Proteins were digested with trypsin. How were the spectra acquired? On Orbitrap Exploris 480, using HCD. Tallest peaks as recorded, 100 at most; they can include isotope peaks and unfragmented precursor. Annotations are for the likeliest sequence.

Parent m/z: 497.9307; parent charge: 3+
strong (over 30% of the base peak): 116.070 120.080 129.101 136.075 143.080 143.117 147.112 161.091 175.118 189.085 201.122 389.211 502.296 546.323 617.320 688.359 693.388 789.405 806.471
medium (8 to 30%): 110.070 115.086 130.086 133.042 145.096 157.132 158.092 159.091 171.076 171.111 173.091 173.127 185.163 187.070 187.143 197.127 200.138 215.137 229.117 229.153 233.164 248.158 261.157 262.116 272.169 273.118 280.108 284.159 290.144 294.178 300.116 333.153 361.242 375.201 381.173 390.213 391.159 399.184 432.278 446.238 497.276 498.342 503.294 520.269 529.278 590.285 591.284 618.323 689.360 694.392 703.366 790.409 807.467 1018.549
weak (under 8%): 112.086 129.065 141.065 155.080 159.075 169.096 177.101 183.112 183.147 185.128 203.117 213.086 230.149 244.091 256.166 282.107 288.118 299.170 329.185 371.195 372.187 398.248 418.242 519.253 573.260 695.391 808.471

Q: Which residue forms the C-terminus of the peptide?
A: That is arginine (R).

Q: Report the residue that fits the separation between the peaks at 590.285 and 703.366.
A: A gap of 113.081 fits leucine or isoleucine (L/I), residue mass 113.084.

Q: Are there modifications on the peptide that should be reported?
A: No, none.

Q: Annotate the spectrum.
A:
175.12  y1
290.14  y2
389.21  y3
502.30  y4
617.32  y5
688.36  y6
789.41  y7
200.14  b2
590.29  b5
703.37  b6
158.09  y1-NH3
273.12  y2-NH3
372.19  y3-NH3
183.11  b2-NH3
573.26  b5-NH3
288.12  int. TAD
390.21  int. KFN
391.16  int. FNE
519.25  int. KFNE
112.09  immonium R-NH3
120.08  immonium F
503.29  y4 isotope
591.28  b5 isotope
618.32  y5 isotope
689.36  y6 isotope
790.41  y7 isotope

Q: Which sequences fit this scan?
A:
  AKFNELTADLVDR: very high
Likely interfering peptide: STLFNALTK, 2+, precursor 497.78. Ions: y1 147.11, b2 189.09, y2 248.16, y3 361.24, y4 432.28, y5 546.32, y6 693.39, y7 806.47